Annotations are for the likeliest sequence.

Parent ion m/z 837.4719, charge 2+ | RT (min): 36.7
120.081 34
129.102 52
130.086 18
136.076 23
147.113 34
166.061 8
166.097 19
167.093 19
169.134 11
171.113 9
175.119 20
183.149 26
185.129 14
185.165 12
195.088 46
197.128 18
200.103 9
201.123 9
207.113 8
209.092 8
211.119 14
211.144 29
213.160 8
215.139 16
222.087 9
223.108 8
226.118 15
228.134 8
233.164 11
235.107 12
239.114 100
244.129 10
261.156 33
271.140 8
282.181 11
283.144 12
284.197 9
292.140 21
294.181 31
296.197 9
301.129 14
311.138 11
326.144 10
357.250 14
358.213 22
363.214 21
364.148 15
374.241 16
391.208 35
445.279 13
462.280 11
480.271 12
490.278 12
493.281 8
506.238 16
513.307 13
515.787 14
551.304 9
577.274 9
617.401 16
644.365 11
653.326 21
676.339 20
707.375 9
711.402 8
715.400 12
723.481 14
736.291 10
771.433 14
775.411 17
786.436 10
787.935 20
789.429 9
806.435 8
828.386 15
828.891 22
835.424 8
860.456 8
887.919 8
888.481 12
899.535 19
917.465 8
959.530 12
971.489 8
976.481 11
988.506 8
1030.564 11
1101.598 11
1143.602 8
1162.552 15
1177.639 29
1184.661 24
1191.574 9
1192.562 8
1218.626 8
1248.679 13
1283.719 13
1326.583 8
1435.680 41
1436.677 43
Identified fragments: y1-18 at 129.10 | b4 at 391.21 | y1 at 147.11 | y2 at 261.16 | y12 at 1184.66 | int PGH at 292.14 | a4 at 363.21 | y16^2 at 787.94 | b7 at 676.34 | y9 at 899.54 | b2 at 197.13 | y1-17 at 130.09 | b8 at 775.41 | int PGHVD at 506.24 | y3 at 374.24 | b11^2 at 515.79 | y13 at 1283.72 | y4 at 445.28 | b10^2 at 480.27 | b9 at 888.48 | b5 at 490.28 | y7 at 715.40 | b10 at 959.53 | a2 at 169.13 | a5 at 462.28 | y6 at 644.37 | b12 at 1101.60 | b11 at 1030.56 | y8 at 786.44 | y2-17 at 244.13 | int AVL at 284.20 | int PGHVDA at 577.27 | b12^2 at 551.30 | int AAQ at 271.14
Peptide: VPGHVDAVLAAAQALNK [99%]
Modified residues: none
Molecular formula: C74H124N22O22
Calculated monoisotopic mass: 1672.9261 Da
Intensity explained: 35%
Backbone bonds with an ion: 14 of 16
Measured neutral mass: 1672.929 Da
Residues whose order the peaks leave open: G3-H4, D6-A7

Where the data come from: Proteolysis was carried out with trypsin. Spectra were acquired on Q Exactive.